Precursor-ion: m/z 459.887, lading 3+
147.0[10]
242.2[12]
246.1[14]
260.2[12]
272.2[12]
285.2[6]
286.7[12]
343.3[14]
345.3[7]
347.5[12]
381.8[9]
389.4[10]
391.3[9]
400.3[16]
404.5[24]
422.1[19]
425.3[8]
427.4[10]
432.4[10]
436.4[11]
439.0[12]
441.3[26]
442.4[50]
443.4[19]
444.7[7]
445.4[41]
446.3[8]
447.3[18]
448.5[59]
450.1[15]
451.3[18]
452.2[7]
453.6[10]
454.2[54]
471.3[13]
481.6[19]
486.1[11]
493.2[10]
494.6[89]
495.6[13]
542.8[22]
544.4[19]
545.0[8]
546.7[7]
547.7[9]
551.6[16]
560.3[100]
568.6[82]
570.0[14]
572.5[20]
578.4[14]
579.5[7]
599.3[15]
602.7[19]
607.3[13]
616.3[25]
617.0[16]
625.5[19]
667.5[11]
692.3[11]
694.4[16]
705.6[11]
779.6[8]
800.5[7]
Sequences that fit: not identified

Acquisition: The biological material was derived from Mus musculus. Sample conditions: strain: 4T1; material: extracellular vesicles; treatment: vehicle (cremophor); time: 72 h; medium: EV-depleted medium with 5% FBS. Which instrument? LTQ Orbitrap Elite. Fragment masses are of low resolution, good to about 0.5 m/z.